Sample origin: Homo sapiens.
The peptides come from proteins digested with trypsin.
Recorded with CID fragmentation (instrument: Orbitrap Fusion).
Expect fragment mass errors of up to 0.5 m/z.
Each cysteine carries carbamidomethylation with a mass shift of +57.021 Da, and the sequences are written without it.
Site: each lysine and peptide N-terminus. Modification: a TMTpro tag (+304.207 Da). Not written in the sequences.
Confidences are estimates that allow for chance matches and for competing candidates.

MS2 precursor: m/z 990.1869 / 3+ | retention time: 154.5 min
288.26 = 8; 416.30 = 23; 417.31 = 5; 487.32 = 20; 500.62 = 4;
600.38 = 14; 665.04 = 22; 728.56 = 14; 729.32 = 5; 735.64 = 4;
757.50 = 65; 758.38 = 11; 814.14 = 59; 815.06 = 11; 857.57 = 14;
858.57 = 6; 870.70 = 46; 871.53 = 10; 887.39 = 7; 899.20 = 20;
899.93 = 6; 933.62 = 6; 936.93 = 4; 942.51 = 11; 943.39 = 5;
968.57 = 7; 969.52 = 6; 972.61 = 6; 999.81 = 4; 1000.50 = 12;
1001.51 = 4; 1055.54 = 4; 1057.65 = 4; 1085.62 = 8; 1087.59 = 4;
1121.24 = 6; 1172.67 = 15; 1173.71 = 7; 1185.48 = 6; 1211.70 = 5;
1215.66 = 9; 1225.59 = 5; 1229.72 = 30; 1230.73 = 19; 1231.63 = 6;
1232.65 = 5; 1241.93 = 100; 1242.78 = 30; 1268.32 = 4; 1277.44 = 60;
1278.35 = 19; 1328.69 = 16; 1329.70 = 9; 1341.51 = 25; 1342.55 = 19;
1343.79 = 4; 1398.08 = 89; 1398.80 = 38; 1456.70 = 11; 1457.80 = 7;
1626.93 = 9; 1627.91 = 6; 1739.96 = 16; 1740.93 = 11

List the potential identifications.
YCMQLSQIQGLIGSVEEQLAQLR (very strong, 99%)

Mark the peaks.
288.26 (y2); 416.30 (y3); 417.31 (y3 iso1); 487.32 (y4); 600.38 (y5); 665.04 (b8 2+); 728.56 (y6 or y13 2+); 814.14 (b11 2+); 857.57 (y7); 858.57 (y7 iso1); 870.70 (b12 2+); 887.39 (b4); 899.20 (b13 2+); 942.51 (b14 2+); 968.57 (y8-H2O); 972.61 (a5); 1000.50 (b5); 1001.51 (b5 iso1); 1085.62 (y9); 1087.59 (b6); 1121.24 (b17 2+); 1172.67 (y10); 1173.71 (y10 iso1); 1211.70 (y11-H2O); 1215.66 (b7); 1229.72 (y11); 1230.73 (y11 iso1); 1241.93 (b19 2+); 1268.32 (b20-H2O 2+); 1277.44 (b20 2+); 1328.69 (b8); 1329.70 (b8 iso1); 1341.51 (b21 2+); 1398.08 (b22 2+); 1456.70 (b9); 1457.80 (b9 iso1); 1626.93 (b11); 1627.91 (b11 iso1); 1739.96 (b12); 1740.93 (b12 iso1)